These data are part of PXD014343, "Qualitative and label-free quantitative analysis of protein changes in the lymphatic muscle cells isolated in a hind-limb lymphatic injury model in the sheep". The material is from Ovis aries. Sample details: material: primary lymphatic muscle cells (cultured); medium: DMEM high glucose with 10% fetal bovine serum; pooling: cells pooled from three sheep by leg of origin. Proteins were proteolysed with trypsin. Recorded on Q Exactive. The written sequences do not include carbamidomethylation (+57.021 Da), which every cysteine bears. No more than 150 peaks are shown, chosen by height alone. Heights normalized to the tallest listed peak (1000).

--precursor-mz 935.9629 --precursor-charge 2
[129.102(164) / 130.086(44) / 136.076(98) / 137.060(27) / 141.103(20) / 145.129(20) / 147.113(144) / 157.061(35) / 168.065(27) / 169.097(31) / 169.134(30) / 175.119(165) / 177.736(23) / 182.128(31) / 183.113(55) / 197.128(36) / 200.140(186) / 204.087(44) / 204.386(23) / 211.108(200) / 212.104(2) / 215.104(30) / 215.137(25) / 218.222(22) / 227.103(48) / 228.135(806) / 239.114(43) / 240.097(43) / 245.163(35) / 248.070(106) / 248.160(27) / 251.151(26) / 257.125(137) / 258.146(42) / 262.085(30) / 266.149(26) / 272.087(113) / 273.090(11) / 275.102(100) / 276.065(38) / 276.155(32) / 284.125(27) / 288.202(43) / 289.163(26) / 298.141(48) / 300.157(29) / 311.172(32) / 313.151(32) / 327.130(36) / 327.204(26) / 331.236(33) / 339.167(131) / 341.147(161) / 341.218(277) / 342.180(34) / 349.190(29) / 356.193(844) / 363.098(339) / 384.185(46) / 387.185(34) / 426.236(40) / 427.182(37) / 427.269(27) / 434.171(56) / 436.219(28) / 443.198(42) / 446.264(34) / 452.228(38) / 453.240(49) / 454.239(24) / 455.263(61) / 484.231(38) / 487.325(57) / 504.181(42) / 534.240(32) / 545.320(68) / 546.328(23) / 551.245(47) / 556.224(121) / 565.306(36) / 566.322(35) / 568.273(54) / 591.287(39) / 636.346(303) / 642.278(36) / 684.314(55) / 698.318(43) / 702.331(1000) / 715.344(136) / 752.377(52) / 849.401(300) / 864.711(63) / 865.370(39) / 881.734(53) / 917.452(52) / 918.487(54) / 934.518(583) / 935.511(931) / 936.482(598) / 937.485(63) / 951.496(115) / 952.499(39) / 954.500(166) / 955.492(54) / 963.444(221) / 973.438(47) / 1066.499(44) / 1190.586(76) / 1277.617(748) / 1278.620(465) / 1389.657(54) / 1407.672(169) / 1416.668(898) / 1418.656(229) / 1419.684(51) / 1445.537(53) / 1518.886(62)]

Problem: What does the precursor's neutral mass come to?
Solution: 1869.911 Da, obtained as 2 × (m/z − 1.00728).

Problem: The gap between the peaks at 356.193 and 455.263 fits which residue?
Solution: The interval measures 99.070 and matches valine (V), residue mass 99.068.

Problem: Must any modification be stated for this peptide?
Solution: No.

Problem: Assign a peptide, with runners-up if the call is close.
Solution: VQQVPENINFPAEEEK 99%

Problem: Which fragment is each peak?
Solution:
ion	m/z
y1	147.113
y2	276.155
y4	534.240
y6	702.331
y7	849.401
y8	963.444
y12	1416.668
b2	228.135
b3	356.193
b4	455.263
y1-H2O	129.102
y1-NH3	130.086
y2-H2O	258.146
y3-H2O	387.185
y6-H2O	684.314
b2-NH3	211.108
b3-NH3	339.167
a2	200.140
a4	427.269
internal PA-CO	141.103
internal PA	169.097
internal VP-CO	169.134
internal VP	197.128
internal PE	227.103
internal QQ	257.125
internal PAE	298.141
internal PEN	341.147
internal NIN	342.180
internal PAEE	427.182
internal PAEEE	556.224
internal PENIN	568.273
internal PENINF	715.344
Likely also present: SCDVEPNDTVDALYNR [z=2] - y1 175.119, b2 248.070, y2 289.163, b3 363.098, y3 452.228, y4 565.306, y5 636.346, y8 951.496, y11 1277.617